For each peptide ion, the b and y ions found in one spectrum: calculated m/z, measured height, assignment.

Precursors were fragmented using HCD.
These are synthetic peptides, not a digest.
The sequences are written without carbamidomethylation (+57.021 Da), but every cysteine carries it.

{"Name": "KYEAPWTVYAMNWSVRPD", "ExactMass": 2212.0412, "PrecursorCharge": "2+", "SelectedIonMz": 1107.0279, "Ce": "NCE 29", "MZ": [231.098,292.166,387.199,421.208,492.245,573.299,759.378,775.377,861.409,873.421,876.425,975.493,991.983,1004.462,1040.509,1075.499,1238.562,1337.631,1438.678,1721.810], "rel_int": [10,19,10,24,100,19,14,14,29,24,14,38,24,24,10,38,71,24,19,10], "annotation": ["y2","b2","y3","b3","b4","y5","y6","b6","y14(2+)","y7","b7","b8","b16(2+)","y8","b17(2+)","y9","y10","y11","y12","y14"]}

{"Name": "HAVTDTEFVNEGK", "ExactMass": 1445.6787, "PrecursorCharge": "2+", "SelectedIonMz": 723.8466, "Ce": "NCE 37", "MZ": [147.113,204.134,209.103,308.172,333.177,409.219,447.220,524.246,546.288,625.294,693.357,754.337,822.399,901.405,923.447,1000.473,1038.474,1114.516,1139.521,1238.590,1309.627], "rel_int": [7,31,100,18,12,3,33,8,14,4,13,22,3,16,5,5,3,2,7,7,4], "annotation": ["y1","y2","b2","b3","y3","b4","y4","b5","y5","b6","y6","b7","y7","b8","y8","b9","y9","b10","y10","y11","y12"]}

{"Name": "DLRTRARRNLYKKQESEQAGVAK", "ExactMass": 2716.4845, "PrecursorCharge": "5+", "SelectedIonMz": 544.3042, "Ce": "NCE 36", "MZ": [147.113,159.113,218.150,229.118,317.218,321.688,342.541,374.240,380.555,395.209,418.250,435.257,445.277,515.302,573.336,600.687,643.701,672.712,702.378,715.726,758.412,782.091,789.410,801.098], "rel_int": [100,7,61,4,7,2,4,33,3,2,2,7,43,13,24,8,8,7,16,14,9,8,20,28], "annotation": ["y1","y3(2+)","y2","b2","y3","b5(2+)","b8(3+)","y4","b9(3+)","y8(2+)","b10(3+)","b7(2+)","y5","b12(3+)","y6","b14(3+)","b15(3+)","b16(3+)","y7","b17(3+)","b18(3+)","b19(3+)","y8","b20(3+)"]}

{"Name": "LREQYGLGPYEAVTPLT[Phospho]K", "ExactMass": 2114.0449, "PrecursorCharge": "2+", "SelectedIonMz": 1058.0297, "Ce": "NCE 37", "MZ": [147.113,270.192,538.264,589.304,639.311,653.825,689.344,690.357,789.402,860.462,917.484,1177.600,1306.643,1377.680,1476.748,1577.796], "rel_int": [29,20,79,26,22,35,24,26,19,100,95,37,90,75,77,67], "annotation": ["y1","b2","y4","b10(2+)","y5","b11(2+)","b12(2+)","b5","b14(2+)","b7","b8","b10","b11","b12","b13","b14"]}

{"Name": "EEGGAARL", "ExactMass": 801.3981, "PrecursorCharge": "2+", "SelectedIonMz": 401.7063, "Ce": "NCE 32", "MZ": [132.102,215.642,244.153,259.092,272.664,288.203,359.240,430.277,487.299,544.320,673.363], "rel_int": [3,6,5,3,1,10,50,33,23,100,6], "annotation": ["y1","y4(2+)","y5(2+)","b2","y6(2+)","y2","y3","y4","y5","y6","y7"]}

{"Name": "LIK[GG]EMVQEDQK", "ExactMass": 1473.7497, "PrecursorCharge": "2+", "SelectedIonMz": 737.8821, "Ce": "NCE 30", "MZ": [147.113,227.175,275.171,390.198,469.313,519.241,598.356,624.798,647.299,681.340,729.396,746.368,828.465,877.408,956.523,1006.451,1200.593,1248.589,1328.651,1361.673], "rel_int": [13,17,32,20,36,27,7,100,39,35,12,41,10,62,4,91,5,66,2,2], "annotation": ["y1","b2","y2","y3","b3","y4","b4","y9(2+)","y5","y10(2+)","b5","y6","b6","y7","b7","y8","b9","y9","b10","y10"]}

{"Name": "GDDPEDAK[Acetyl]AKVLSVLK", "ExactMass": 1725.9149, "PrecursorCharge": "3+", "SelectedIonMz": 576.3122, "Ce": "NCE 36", "MZ": [147.113,173.056,260.197,288.083,359.265,446.297,514.347,549.866,559.381,607.379,658.450,671.901,720.427,777.940,786.545,857.582,1027.687], "rel_int": [83,100,73,31,6,28,23,23,26,50,31,78,85,6,16,36,9], "annotation": ["y1","b2","y2","b3","y3","y4","y9(2+)","y10(2+)","y5","y11(2+)","y6","y12(2+)","y13(2+)","y14(2+)","y7","y8","y9"]}

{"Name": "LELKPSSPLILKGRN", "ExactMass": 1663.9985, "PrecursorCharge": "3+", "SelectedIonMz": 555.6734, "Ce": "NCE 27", "MZ": [133.061,237.643,243.134,289.162,294.185,346.183,350.727,356.218,426.745,455.795,474.278,483.287,499.311,539.829,542.827,587.362,591.354,655.401,700.446,711.943,755.430,965.567,1078.651,1191.735], "rel_int": [19,2,22,2,5,13,4,7,8,3,15,4,3,3,2,17,100,14,7,13,4,12,4,2], "annotation": ["y1","y4(2+)","b2","y2","y5(2+)","y3","y6(2+)","b3","b8(2+)","y8(2+)","y4","b9(2+)","y9(2+)","b10(2+)","y10(2+)","y5","y11(2+)","y12(2+)","y6","y13(2+)","b7","b9","b10","b11"]}

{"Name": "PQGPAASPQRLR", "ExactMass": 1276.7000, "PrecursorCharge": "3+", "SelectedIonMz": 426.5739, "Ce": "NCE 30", "MZ": [175.119,226.119,283.140,335.211,378.727,414.246,449.764,498.291,526.802,590.831,669.415,756.448,827.485], "rel_int": [6,16,3,2,2,3,3,17,100,45,2,1,1], "annotation": ["y1","b2","b3","y5(2+)","y6(2+)","y7(2+)","y8(2+)","y9(2+)","y10(2+)","y11(2+)","y5","y6","y7"]}

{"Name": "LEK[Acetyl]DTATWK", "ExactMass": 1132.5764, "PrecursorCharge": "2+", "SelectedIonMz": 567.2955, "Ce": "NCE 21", "MZ": [147.113,243.134,333.192,413.239,434.240,446.232,505.277,510.753,528.266,606.325,629.314,700.351,721.352,801.399,891.457,987.478,1020.500], "rel_int": [6,52,10,23,8,40,5,35,8,12,3,4,40,4,100,3,14], "annotation": ["y1","b2","y2","b3","y3","y7(2+)","y4","y8(2+)","b4","y5","b5","b6","y6","b7","y7","b8","y8"]}

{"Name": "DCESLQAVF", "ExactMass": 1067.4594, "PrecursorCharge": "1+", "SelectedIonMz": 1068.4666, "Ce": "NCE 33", "MZ": [166.086,265.155,276.065,405.107,464.250,492.139,605.224,733.282,804.319], "rel_int": [14,14,100,57,9,64,21,11,37], "annotation": ["y1","y2","b2","b3","y4","b4","b5","b6","b7"]}